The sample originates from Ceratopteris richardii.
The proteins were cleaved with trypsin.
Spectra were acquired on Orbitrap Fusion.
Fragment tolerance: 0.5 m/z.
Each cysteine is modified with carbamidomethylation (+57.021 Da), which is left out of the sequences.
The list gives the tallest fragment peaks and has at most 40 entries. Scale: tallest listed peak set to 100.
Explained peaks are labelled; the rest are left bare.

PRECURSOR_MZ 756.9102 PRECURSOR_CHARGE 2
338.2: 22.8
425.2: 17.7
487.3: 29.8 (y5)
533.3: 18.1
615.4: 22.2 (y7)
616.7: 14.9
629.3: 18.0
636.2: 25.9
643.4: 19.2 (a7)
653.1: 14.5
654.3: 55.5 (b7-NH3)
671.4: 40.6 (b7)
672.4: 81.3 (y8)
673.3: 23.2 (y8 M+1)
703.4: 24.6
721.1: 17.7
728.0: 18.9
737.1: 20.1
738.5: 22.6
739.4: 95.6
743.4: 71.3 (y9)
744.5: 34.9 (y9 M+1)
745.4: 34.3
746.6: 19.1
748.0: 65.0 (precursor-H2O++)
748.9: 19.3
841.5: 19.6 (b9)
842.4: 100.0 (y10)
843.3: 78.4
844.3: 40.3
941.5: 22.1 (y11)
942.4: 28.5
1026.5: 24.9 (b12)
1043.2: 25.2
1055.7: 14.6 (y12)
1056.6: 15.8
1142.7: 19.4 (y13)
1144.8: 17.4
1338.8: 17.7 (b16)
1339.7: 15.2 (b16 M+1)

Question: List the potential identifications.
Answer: IGEASNVVAGGAGGVVR (99%)